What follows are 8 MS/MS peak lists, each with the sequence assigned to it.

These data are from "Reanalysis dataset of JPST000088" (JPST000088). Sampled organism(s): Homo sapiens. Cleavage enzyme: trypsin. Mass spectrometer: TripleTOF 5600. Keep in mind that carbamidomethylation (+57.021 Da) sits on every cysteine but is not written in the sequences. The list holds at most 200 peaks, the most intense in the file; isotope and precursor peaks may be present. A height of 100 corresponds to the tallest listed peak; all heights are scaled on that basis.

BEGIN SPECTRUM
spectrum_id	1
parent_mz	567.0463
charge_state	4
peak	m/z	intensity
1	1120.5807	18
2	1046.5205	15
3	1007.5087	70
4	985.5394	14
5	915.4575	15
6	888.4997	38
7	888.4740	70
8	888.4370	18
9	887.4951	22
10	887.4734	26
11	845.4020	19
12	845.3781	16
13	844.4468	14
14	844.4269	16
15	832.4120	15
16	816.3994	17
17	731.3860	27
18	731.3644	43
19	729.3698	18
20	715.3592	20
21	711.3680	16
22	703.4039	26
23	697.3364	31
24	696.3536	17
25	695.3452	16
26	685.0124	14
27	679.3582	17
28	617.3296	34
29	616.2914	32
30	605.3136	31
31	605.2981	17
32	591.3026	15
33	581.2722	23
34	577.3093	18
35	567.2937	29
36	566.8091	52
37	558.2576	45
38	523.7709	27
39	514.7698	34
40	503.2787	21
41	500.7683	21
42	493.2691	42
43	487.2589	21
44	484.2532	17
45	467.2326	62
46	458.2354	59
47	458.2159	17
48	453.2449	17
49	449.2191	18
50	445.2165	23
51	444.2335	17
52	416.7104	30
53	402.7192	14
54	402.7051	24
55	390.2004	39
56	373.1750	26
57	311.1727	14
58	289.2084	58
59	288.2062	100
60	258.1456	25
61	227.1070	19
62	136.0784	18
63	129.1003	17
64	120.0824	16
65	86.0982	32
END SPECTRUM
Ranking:
- (ac)-AVPETRPNHTIYINNLNEK | fairly confident, 90%
Elemental formula: C99H157N29O32; Error: +0.5 ppm; Protein match: U1 small nuclear ribonucleoprotein A (SNRPA, P09012); Order not shown by the fragments: A1-V2, P3-R6, P7-T10, N17-K19
Assignments: 390.2004 = y3 | 503.2787 = y4 | 617.3296 = y5 | 731.3644 = y6 | 844.4468 = y7 | 1007.5087 = y8 | 1120.5807 = y9 | 685.0124 = y17+++ | 696.3536 = b6 | 711.3680 = b12++ | 129.1003 = y1-H2O | 258.1456 = y2-H2O | 373.1750 = y3-NH3 | 816.3994 = b14-NH3++ | 695.3452 = PETRPN internal | 86.0982 = L/I immonium | 136.0784 = Y immonium

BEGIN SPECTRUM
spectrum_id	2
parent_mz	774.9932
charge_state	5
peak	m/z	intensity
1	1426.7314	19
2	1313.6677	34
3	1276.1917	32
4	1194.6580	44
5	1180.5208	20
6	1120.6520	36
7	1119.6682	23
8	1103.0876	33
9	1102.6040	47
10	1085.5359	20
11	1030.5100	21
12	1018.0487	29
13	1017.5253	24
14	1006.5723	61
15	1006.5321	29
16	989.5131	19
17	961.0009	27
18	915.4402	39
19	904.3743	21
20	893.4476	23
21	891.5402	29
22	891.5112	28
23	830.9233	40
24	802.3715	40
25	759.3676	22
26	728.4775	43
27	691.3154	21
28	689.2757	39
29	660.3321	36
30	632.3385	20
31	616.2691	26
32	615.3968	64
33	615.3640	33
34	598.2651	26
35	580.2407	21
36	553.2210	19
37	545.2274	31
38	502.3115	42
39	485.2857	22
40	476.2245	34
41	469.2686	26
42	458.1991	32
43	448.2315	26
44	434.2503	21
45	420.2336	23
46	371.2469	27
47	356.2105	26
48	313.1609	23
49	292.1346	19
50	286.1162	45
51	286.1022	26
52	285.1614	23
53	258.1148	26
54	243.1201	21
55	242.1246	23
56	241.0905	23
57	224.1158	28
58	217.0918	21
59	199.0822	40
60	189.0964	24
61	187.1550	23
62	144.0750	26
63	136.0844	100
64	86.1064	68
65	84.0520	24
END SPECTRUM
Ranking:
- DTSPGSAYQEGGGLYALGLIHANHGGDIIDYLLNQLK | fairly confident, 90%
Elemental formula: C172H264N46O56; Error: +1.9 ppm; Protein match: 26S proteasome non-ATPase regulatory subunit 1 (PSMD1, Q99460); Order not shown by the fragments: D1-G5, Y8-L14, A16-L17, G18-L19, H21-I28, N34-K37
Assignments: 502.3115 = y4 | 615.3968 = y5 | 728.4775 = y6 | 891.5402 = y7 | 1006.5723 = y8 | 1119.6682 = y9 | 961.0009 = y17++ | 1017.5253 = y18++ | 1102.6040 = y20++ | 1194.6580 = y22++ | 1276.1917 = y23++ | 458.1991 = b5 | 545.2274 = b6 | 616.2691 = b7 | 485.2857 = y4-NH3 | 989.5131 = y8-NH3 | 286.1022 = b3-H2O

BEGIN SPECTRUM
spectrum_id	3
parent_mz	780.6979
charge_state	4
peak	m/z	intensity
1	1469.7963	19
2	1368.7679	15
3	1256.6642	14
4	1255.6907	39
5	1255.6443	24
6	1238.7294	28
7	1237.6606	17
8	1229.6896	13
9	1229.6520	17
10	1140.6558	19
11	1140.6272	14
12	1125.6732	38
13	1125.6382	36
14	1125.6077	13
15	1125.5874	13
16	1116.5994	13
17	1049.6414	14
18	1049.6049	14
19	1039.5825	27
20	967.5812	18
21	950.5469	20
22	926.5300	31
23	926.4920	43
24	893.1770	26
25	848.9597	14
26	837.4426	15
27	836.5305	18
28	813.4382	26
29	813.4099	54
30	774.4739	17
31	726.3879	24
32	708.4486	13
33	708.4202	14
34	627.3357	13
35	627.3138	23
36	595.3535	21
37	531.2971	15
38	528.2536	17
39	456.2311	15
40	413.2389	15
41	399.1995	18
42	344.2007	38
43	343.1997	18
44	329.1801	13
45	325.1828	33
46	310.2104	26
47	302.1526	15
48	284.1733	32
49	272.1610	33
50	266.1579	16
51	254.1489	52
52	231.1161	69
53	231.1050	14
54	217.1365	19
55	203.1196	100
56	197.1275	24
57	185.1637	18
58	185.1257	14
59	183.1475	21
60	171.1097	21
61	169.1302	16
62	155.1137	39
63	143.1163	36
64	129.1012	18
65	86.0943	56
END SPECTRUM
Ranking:
- VMLVNSMNTVKELLPVLISAMKIFVTTK | fairly confident, 90%
Elemental formula: C142H247N33O38S3; Error: +1.7 ppm; Protein match: Vinculin (VCL, P18206); Order not shown by the fragments: V1-M2, N5-L14, P15-L17, S19-A20, F24-K28
Assignments: 595.3535 = y5 | 708.4202 = y6 | 836.5305 = y7 | 967.5812 = y8 | 1125.6382 = y10 | 1238.7294 = y11 | 774.4739 = y14++ | 893.1770 = y24+++ | 231.1161 = b2 | 344.2007 = b3 | 950.5469 = y8-NH3 | 1229.6896 = y22-H2O++ | 627.3138 = b6-NH3 | 203.1196 = a2 | 272.1610 = ISA internal | 86.0943 = L/I immonium

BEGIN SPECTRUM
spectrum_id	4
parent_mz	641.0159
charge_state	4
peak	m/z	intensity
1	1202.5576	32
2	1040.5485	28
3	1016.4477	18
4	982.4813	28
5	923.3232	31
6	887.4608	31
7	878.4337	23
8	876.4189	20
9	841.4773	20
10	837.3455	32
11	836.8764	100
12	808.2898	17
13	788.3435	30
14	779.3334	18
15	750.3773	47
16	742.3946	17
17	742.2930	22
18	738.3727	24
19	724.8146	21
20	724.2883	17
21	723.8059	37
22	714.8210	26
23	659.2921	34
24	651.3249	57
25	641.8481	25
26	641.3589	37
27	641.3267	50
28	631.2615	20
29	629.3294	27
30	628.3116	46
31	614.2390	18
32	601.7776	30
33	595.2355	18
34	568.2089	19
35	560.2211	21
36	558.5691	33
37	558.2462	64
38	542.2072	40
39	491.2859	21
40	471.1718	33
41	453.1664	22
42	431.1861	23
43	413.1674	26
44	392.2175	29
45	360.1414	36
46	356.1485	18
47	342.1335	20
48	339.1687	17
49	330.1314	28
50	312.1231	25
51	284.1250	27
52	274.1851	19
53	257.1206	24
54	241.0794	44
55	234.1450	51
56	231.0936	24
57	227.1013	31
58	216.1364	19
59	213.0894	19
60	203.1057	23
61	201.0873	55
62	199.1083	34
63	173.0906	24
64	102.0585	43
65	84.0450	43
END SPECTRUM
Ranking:
- AETEEAEEPEEDGEEHVCVSASK | confident, 99%
Elemental formula: C102H157N27O48S; Error: -2.0 ppm; Protein match: Microtubule-associated protein 1B (MAP1B, P46821); Order not shown by the fragments: A1-E2, T3-E4, G13-E15, S20-A21, S22-K23
Assignments: 234.1450 = y2 | 392.2175 = y4 | 491.2859 = y5 | 651.3249 = y6 | 750.3773 = y7 | 887.4608 = y8 | 1202.5576 = y11 | 601.7776 = y11++ | 659.2921 = y12++ | 723.8059 = y13++ | 788.3435 = y14++ | 836.8764 = y15++ | 558.2462 = y15+++ | 201.0873 = b2 | 431.1861 = b4 | 560.2211 = b5 | 631.2615 = b6 | 216.1364 = y2-H2O | 714.8210 = y13-H2O++ | 779.3334 = y14-H2O++ | 284.1250 = b3-H2O | 413.1674 = b4-H2O | 542.2072 = b5-H2O | 742.2930 = b7-H2O | 173.0906 = a2 | 312.1231 = EEA-H2O internal | 330.1314 = EEA internal | 342.1335 = ETE-H2O internal | 356.1485 = EEP internal | 360.1414 = ETE internal | 471.1718 = PEED internal | 84.0450 = E-H2O immonium

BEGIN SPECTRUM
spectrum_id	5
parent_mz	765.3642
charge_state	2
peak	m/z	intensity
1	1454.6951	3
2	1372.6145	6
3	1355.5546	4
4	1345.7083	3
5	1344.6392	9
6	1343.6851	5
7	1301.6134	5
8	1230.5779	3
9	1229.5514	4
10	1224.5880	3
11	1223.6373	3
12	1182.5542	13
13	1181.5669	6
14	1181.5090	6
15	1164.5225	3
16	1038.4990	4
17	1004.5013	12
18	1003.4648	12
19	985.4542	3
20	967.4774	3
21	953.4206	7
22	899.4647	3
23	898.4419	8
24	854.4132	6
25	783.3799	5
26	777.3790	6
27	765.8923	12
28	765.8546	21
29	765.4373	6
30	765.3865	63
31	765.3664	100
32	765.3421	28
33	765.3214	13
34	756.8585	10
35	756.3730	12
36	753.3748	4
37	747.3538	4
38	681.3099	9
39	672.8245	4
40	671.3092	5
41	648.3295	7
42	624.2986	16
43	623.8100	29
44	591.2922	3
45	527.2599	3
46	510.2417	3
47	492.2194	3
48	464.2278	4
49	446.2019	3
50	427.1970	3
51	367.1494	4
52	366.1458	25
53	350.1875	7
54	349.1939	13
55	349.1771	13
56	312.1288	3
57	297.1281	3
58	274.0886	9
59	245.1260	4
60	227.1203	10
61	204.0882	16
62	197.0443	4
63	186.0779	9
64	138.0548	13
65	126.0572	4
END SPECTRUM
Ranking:
- APDSRPEEALDSSR | confident, 99%
Elemental formula: C61H100N20O26; Error: +1.4 ppm; Protein match: Transmembrane protein 119 (TMEM119, Q4V9L6); Order not shown by the fragments: A1-P2, S4-R5, L10-D11, S12-R14
Assignments: 349.1771 = y3 | 648.3295 = y6 | 777.3790 = y7 | 1003.4648 = y9 | 623.8100 = y11++ | 681.3099 = y12++ | 527.2599 = b5 | 624.2986 = b6 | 953.4206 = b9 | 1181.5669 = b11 | 245.1260 = y2-NH3 | 446.2019 = y4-H2O | 985.4542 = y9-H2O | 1229.5514 = y11-NH3 | 1164.5225 = b11-NH3 | 756.3730 = precursor-H2O++ | 756.8585 = precursor-NH3++

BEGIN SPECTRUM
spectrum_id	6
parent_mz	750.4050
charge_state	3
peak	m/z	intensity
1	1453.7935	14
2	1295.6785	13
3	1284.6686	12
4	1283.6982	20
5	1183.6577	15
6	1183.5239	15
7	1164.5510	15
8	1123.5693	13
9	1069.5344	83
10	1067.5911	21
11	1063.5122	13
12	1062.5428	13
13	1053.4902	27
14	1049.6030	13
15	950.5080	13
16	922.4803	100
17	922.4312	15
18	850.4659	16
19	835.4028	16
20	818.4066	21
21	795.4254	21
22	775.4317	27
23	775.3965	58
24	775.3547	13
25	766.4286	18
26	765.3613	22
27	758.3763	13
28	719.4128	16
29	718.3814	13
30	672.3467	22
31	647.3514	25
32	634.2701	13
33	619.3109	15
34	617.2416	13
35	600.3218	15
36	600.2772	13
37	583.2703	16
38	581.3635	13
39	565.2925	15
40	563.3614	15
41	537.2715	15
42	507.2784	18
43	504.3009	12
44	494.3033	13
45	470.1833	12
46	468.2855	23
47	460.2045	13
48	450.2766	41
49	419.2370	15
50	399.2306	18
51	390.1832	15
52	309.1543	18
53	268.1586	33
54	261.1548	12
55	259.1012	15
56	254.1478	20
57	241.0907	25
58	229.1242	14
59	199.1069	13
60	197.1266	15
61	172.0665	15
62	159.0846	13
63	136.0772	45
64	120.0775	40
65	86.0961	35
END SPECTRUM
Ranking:
- GNSLDIPVAVTIFFGANDSALK | fairly confident, 90%
Elemental formula: C102H161N25O32; Error: +8.5 ppm; Protein match: Isoamyl acetate-hydrolyzing esterase 1 homolog (IAH1, Q2TAA2); Order not shown by the fragments: G1-S3, L4-V8, A9-V10, N17-K22
Assignments: 647.3514 = y6 | 718.3814 = y7 | 775.3965 = y8 | 922.4803 = y9 | 1069.5344 = y10 | 1283.6982 = y12 | 1453.7935 = y14 | 259.1012 = b3 | 1067.5911 = b11 | 758.3763 = y8-NH3 | 241.0907 = b3-H2O | 470.1833 = b5-NH3 | 583.2703 = b6-NH3 | 390.1832 = FGAN internal | 468.2855 = PVAVT internal | 86.0961 = L/I immonium

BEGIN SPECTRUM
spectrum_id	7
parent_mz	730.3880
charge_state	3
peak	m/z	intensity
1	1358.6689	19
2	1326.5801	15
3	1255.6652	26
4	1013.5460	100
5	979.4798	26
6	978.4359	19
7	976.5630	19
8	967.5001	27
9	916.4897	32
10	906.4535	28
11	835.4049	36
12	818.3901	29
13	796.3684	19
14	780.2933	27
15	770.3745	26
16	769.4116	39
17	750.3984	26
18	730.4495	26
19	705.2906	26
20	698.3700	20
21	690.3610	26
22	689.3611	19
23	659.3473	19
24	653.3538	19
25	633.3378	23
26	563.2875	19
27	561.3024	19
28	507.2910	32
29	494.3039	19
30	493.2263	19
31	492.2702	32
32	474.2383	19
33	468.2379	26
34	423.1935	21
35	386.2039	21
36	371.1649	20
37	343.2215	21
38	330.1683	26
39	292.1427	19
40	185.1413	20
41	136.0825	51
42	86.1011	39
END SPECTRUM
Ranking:
- ALYENMLVELPFAGFFLSK | fairly confident, 90%
Elemental formula: C106H157N21O27S; Error: +6.5 ppm; Protein match: Ubiquitin-protein ligase E3C (UBE3C, Q15386); Order not shown by the fragments: A1-L7, E9-L10, A13-F15, F16-K19
Assignments: 494.3039 = y4 | 769.4116 = y7 | 916.4897 = y8 | 1013.5460 = y9 | 1255.6652 = y11 | 835.4049 = b7 | 705.2906 = b6-NH3 | 818.3901 = b7-NH3

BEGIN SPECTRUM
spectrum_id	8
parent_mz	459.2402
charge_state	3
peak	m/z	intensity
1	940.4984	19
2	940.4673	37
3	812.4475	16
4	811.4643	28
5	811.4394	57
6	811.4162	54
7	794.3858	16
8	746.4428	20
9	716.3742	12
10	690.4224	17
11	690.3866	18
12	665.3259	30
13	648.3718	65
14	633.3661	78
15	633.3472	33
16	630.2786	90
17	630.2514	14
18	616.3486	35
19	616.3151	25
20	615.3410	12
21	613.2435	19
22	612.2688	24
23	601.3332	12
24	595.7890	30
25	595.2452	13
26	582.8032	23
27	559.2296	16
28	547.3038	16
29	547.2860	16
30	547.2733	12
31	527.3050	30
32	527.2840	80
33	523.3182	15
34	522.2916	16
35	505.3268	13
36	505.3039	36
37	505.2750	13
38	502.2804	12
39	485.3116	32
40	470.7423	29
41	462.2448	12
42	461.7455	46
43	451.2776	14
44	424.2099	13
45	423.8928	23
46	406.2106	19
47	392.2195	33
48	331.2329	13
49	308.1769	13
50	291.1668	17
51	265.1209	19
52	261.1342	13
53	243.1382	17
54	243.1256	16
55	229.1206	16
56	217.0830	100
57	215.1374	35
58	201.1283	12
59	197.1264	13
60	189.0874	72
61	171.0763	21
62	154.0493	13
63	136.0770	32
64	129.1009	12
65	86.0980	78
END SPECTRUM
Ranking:
- DTVENAIQITSGK | confident, 99%
Elemental formula: C57H98N16O23; Error: -0.2 ppm; Protein match: Prolyl endopeptidase FAP (FAP, Q12884); Order not shown by the fragments: D1-T2, V3-N5, S11-K13
Assignments: 291.1668 = y3 | 392.2195 = y4 | 505.3039 = y5 | 633.3472 = y6 | 746.4428 = y7 | 217.0830 = b2 | 559.2296 = b5 | 630.2786 = b6 | 615.3410 = y6-H2O | 308.1769 = y6-H2O++ | 612.2688 = b6-H2O | 613.2435 = b6-NH3 | 189.0874 = a2 | 86.0980 = L/I immonium